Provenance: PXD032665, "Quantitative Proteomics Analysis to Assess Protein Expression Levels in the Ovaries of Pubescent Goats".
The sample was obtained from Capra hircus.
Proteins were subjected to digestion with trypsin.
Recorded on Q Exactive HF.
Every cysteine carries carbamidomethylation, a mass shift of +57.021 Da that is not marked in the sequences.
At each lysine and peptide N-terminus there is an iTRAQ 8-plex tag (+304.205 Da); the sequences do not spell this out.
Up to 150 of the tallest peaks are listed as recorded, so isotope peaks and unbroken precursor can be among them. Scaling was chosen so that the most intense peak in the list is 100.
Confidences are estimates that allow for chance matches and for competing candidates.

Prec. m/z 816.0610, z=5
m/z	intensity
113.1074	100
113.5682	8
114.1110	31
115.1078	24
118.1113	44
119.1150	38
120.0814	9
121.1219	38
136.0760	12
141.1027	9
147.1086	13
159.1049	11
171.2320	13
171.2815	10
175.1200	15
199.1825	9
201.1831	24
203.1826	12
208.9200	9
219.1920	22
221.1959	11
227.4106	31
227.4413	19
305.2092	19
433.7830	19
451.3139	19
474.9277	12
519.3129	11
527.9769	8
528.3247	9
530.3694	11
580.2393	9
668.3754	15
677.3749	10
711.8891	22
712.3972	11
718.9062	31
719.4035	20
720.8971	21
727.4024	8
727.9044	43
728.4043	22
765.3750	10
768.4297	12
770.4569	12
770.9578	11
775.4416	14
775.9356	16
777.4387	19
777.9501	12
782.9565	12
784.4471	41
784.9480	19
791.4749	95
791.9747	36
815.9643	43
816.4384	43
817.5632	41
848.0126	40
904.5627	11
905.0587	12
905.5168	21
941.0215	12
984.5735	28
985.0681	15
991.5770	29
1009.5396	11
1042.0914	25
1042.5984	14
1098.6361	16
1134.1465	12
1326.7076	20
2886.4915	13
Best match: none found